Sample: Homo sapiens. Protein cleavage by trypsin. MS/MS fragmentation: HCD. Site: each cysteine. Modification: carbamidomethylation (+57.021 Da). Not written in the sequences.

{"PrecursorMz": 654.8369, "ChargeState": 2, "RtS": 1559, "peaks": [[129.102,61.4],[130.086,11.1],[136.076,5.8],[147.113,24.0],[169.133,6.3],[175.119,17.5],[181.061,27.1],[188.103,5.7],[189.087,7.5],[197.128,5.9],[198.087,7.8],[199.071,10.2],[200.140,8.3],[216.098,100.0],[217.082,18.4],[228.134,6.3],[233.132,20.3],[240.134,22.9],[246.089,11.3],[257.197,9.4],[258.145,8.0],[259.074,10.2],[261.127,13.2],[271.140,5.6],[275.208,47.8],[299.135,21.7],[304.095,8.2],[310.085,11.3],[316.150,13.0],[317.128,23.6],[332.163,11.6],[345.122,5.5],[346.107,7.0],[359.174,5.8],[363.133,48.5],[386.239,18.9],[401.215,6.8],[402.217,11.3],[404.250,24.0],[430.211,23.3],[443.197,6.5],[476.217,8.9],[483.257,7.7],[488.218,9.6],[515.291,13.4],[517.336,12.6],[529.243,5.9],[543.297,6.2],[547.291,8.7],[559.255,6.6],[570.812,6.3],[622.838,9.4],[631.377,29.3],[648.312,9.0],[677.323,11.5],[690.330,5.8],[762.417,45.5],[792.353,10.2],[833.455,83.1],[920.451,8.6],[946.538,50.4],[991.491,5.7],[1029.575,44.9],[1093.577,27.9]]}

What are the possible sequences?
SQM(ox)LAMNIEKK, 0.99

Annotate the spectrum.
147.113 y1, 275.208 y2, 404.250 y3, 517.336 y4, 631.377 y5, 762.417 y6, 833.455 y7, 946.538 y8, 1093.577 y9, 547.291 y9²⁺, 216.098 b2, 363.133 b3, 476.217 b4, 129.102 y1-H2O, 130.086 y1-NH3, 257.197 y2-H2O, 386.239 y3-H2O, 1029.575 y9-CH4SO, 515.291 y9-CH4SO²⁺, 198.087 b2-H2O, 199.071 b2-NH3, 299.135 b3-CH4SO, 345.122 b3-H2O, 346.107 b3-NH3, 483.257 b5-CH4SO, 529.243 b5-H2O, 188.103 a2, 622.838 p-CH4SO²⁺, 200.140 int. NI-CO, 228.134 int. NI, 233.132 int. M(ox)L-CO, 240.134 int. EK-H2O, 246.089 int. MN, 258.145 int. EK, 261.127 int. M(ox)L, 317.128 int. AMN, 332.163 int. M(ox)LA, 359.174 int. MNI, 430.211 int. LAMN, 488.218 int. MNIE

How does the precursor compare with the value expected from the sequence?
The computed m/z is 654.8361; the error is therefore +1.1 ppm.

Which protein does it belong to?
Eukaryotic translation initiation factor 3 subunit E (EIF3E, P60228), residues 415 to 425.

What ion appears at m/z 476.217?
The peak at m/z 476.217 comes from b4, that is, the first 4 residues (SQML), charge 1+.